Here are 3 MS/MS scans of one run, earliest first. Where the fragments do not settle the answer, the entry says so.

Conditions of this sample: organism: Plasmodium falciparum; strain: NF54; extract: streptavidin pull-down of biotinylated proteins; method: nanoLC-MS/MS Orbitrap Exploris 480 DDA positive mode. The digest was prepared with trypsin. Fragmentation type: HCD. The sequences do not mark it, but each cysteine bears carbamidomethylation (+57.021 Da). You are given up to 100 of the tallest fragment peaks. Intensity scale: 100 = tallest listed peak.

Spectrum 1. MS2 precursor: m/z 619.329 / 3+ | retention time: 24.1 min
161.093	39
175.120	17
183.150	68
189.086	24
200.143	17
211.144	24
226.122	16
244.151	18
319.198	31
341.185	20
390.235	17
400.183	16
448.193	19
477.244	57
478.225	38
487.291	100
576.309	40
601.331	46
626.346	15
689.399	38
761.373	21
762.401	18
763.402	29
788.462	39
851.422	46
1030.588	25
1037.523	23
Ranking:
1. MDKSQVHEIVLVGGSTR - 0.90
Formula: C78H134N24O26S | Monoisotopic mass: 1854.9622 Da | Bonds covered: 7 of 16 | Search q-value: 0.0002
Fragment ions:
* 175.120 = y1+
* 477.244 = y5+
* 576.309 = y6+
* 689.399 = y7+
* 788.462 = y8+
* 1030.588 = y10+
* 478.225 = b8++
Looks chimeric with: TSETKHDTSLKPISVSYNPATAK, charge 4, m/z 619.58; its peaks: b2+ 189.086, y3+ 319.198, y4+ 390.235, y5+ 487.291, y6+ 601.331

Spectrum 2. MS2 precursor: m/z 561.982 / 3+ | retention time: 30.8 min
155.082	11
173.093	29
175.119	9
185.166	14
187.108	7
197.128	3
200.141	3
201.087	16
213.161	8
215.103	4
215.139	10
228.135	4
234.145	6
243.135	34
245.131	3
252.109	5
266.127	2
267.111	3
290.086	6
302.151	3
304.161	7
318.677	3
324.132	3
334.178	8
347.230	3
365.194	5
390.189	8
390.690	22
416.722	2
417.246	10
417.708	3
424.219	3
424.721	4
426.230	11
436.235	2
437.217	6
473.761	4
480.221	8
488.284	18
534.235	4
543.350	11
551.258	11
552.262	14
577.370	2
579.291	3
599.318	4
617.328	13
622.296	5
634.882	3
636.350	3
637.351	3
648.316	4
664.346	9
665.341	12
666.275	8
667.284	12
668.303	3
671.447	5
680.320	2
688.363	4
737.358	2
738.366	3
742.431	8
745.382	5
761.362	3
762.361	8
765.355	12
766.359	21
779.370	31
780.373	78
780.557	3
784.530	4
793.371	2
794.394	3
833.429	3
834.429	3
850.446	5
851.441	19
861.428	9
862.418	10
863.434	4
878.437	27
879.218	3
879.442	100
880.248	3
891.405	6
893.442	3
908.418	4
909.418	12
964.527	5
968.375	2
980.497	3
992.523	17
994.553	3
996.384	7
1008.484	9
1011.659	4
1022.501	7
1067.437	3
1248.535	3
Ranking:
1. AEGGTDAANLLKPVLSK - 0.90
Formula: C73H126N20O25 | Monoisotopic mass: 1682.9203 Da | Bonds covered: 9 of 16 | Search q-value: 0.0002
Fragment ions:
* 234.145 = y2+
* 347.230 = y3+
* 543.350 = y5+
* 671.447 = y6+
* 784.530 = y7+
* 1011.659 = y9+
* 577.370 = y11++
* 634.882 = y12++
* 742.431 = y15++
* 201.087 = b2+
* 215.139 = y4-NH3++
* 173.093 = a2+

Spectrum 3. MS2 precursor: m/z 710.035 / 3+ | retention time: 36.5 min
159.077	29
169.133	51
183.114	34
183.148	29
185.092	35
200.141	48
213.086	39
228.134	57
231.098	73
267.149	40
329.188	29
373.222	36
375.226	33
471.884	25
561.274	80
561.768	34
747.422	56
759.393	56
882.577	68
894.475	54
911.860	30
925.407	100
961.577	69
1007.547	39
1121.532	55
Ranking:
1. GLADKVYFLPVNCEFVEK - 0.60
2. something unlisted - 0.40
Fragment ions:
* 375.226 = y3+
* 925.407 = y7+
* 1121.532 = y9+
* 561.274 = y9++
* 894.475 = b8+
* 1007.547 = b9+